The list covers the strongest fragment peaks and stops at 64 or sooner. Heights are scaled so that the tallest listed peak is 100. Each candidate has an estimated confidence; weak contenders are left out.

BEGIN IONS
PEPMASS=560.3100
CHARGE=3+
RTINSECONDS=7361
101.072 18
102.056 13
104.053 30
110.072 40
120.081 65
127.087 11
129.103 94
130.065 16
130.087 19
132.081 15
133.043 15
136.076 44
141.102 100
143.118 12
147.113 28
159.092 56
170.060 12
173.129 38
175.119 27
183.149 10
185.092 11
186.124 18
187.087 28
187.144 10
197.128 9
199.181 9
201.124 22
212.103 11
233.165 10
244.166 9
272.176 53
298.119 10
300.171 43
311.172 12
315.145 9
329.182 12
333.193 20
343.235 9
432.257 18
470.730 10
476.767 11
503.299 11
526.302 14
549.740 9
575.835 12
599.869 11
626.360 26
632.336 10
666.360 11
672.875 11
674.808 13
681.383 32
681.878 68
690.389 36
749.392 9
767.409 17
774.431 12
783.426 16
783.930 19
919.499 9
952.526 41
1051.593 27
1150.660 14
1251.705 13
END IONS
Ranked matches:
- LWQTVVGKTYGLWK (fairly high, 90%)
Modified residues: none
Monoisotopic mass: 1677.9243 Da
Mass error: -9.6 ppm
Intensity explained: 60%
Bonds covered: 11 of 13
Source protein: Serine-threonine kinase receptor-associated protein (STRAP, Q9Y3F4)
Organism: Homo sapiens
Observed mass: 1677.908 Da
Order not fixed by the main ion series: G7-K8, G11-L12
Ion assignments:
  147.113 y1
  333.193 y2
  503.299 y4
  666.360 y5
  767.409 y6
  952.526 y8
  476.767 y8²⁺
  1051.593 y9
  526.302 y9²⁺
  1150.660 y10
  575.835 y10²⁺
  1251.705 y11
  626.360 y11²⁺
  690.389 y12²⁺
  783.426 y13²⁺
  300.171 b2
  129.103 y1-H2O
  130.087 y1-NH3
  749.392 y6-H2O
  681.383 y12-H2O²⁺
  681.878 y12-NH3²⁺
  272.176 a2
  173.129 int(TV-CO)
  186.124 int(GK)
  201.124 int(TV)
  311.172 int(QTV-H2O)
  315.145 int(WQ)
  329.182 int(QTV)
  101.072 immonium Q
  136.076 immonium Y
  159.092 immonium W
  783.930 y13²⁺ isotope

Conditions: The biological source of the sample is Homo sapiens. Digestion enzyme: trypsin. The method of fragmentation was HCD.